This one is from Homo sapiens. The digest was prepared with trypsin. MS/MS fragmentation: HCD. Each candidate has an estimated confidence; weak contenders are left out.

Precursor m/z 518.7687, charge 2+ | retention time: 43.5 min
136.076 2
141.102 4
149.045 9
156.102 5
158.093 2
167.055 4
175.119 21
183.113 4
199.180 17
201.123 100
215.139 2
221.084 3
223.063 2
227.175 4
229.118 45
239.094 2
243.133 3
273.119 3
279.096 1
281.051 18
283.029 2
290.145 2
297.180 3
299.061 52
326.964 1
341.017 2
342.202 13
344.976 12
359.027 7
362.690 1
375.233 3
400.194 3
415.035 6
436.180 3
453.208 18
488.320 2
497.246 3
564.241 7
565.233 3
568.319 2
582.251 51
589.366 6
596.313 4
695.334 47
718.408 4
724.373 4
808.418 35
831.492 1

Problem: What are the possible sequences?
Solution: DILIQ(+0.98)YDR (near certain, 99%)

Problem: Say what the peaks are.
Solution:
m/z 136.08: immonium Y
m/z 158.09: y1-NH3
m/z 175.12: y1
m/z 199.18: int. IL-CO
m/z 201.12: a2
m/z 215.14: int. IQ(+0.98)-CO
m/z 227.18: int. IL
m/z 229.12: b2
m/z 243.13: int. IQ(+0.98)
m/z 273.12: y2-NH3
m/z 279.10: int. YD
m/z 290.15: y2
m/z 342.20: b3
m/z 436.18: y3-NH3
m/z 453.21: y3
m/z 564.24: y4-H2O
m/z 582.25: y4
m/z 695.33: y5
m/z 808.42: y6

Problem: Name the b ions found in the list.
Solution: b2 and b3.

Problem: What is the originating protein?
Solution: Small ribosomal subunit protein uS9 (RPS16, P62249), residues 110 to 117.